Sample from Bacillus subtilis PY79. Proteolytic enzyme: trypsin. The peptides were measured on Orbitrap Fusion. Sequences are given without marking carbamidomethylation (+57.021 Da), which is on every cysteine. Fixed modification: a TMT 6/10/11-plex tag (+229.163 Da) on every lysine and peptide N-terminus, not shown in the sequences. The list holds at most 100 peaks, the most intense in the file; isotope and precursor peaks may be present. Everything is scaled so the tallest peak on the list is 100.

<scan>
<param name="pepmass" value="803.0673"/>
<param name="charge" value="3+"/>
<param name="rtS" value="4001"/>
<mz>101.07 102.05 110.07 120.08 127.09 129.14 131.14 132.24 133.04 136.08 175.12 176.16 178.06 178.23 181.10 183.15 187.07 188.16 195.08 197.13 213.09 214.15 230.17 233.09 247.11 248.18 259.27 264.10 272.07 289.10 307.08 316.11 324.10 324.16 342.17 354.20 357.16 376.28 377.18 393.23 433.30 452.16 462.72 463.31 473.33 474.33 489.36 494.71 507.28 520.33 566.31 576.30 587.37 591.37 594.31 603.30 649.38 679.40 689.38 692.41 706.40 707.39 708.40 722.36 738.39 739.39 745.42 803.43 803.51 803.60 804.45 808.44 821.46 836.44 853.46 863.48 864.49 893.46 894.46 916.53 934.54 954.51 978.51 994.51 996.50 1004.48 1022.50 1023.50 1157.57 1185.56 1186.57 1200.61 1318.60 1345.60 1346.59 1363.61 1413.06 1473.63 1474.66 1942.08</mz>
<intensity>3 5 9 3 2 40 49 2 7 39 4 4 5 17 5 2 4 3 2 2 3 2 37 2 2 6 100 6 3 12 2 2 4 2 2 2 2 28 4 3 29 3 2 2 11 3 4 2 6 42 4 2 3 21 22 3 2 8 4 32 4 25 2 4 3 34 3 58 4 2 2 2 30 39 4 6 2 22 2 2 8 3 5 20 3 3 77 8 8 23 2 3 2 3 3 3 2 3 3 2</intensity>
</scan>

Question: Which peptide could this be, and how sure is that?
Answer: YNSIEGEYCQIETASGK
Confidence in the match: high, 99%

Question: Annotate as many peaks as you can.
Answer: imm(Q) 101.07, imm(E) 102.05, tag reporter 129.14, tag reporter 131.14, imm(C(cam)) 133.04, imm(Y) 136.08, int EG 187.07, cleaved tag 230.17, int CQ 289.10, int EGE 316.11, int YC 324.10, y1 376.28, b1 393.23, y2 433.30, int YCQ 452.16, b2 507.28, y3 520.33, a3 566.31, b3-18 576.30, y4 591.37, b3 594.31, y9-17^2+ 603.30, a4 679.40, b4-18 689.38, y5 692.41, b4 707.39, b4 isotope 708.40, a5 808.44, y6 821.46, b5 836.44, b6 893.46, b6 isotope 894.46, y7-18 916.53, y7 934.54, a7 994.51, b7-18 1004.48, b7 1022.50, b7 isotope 1023.50, a8 1157.57, b8 1185.56, b8 isotope 1186.57, b9 1345.60, b9 isotope 1346.59